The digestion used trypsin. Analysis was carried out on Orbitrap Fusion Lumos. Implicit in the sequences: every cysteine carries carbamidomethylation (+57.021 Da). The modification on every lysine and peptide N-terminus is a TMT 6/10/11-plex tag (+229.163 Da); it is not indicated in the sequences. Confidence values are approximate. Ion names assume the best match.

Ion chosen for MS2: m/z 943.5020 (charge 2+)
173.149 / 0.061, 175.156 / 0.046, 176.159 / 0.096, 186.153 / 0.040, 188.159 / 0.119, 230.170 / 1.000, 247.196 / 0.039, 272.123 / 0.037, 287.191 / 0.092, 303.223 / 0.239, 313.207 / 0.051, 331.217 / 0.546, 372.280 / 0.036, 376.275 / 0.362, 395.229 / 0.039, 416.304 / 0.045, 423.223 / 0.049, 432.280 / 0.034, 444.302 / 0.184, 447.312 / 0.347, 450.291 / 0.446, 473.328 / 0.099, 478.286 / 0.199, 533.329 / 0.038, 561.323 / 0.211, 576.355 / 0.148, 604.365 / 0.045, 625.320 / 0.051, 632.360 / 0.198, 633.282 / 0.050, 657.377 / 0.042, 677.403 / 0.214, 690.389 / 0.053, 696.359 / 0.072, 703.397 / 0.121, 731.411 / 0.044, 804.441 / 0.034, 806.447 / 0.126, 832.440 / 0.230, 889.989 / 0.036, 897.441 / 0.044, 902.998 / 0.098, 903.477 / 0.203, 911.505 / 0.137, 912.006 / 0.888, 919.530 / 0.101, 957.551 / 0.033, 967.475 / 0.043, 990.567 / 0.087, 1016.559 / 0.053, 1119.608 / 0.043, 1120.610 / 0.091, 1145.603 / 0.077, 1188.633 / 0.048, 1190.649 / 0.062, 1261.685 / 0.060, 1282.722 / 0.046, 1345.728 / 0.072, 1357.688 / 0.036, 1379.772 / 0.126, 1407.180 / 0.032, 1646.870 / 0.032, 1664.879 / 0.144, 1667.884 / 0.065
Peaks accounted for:
376.28 → y1
447.31 → y2
576.36 → y3
677.40 → y4
806.45 → y5
919.53 → y6
990.57 → y7
1119.61 → y8
1190.65 → y9
1261.69 → y10
331.22 → b1
478.29 → b2
625.32 → b3
696.36 → b4
967.48 → b7
561.32 → b3-CH4SO
632.36 → b4-CH4SO
703.40 → b5-CH4SO
832.44 → b6-CH4SO
903.48 → b7-CH4SO
1016.56 → b8-CH4SO
1145.60 → b9-CH4SO
303.22 → a1
450.29 → a2
911.51 → p-CH4SO 2+
272.12 → int AAE
230.17 → intact tag
Proposed peptide: TFM(ox)AAEAIETEAK (very strong, 99%)
Molecular formula: C77[13C]8H138N16[15N]2O27S
Theoretical neutral mass: 1884.9909 Da
Bonds covered: 12 of 12
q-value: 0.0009